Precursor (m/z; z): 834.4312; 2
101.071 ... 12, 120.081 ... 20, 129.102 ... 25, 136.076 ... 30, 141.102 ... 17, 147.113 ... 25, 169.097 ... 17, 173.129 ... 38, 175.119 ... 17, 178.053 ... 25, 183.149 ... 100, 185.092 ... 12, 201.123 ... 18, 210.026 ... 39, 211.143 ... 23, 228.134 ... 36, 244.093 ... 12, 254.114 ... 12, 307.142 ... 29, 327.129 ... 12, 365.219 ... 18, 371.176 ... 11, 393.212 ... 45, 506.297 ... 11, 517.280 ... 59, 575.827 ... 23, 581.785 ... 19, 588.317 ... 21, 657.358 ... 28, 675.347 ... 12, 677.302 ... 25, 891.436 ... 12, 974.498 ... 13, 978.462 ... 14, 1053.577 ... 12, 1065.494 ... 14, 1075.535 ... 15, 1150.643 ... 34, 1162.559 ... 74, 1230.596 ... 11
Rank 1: (pyro)-QIAPLPSSTLC(cam)PIC(cam)K
Conf.: 99%
Elemental formula: C73H122N18O22S2 | Precursor error: +3.4 ppm | Cleavages seen: 9 of 14 | From protein: Protein bassoon (BSN, Q9UPA5) | Observed mass: 1666.848 Da
Peak identities: y1 +K (147.113), y2 +C(cam) (307.142), y4 +PI (517.280), y5 +C(cam) (677.302), y7 +TL (891.436), y8 +S (978.462), y9 +S (1065.494), y10 +P (1162.559), y10(2+) (581.785), b4 (393.212), b5 +L (506.297), y1-H2O (129.102), b12-H2O (1230.596), a4 (365.219), int LC(cam)P (371.176), immonium Q (101.071)

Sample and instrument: The sample was prepared from Homo sapiens. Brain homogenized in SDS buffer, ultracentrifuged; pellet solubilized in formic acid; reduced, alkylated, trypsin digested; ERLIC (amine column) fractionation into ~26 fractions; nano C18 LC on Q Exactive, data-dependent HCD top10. Conditions of this sample: run type: fraction series; material: post-mortem brain tissue; clinical group: dementia; fraction: ERLIC fraction 06. The fragmentation method was HCD.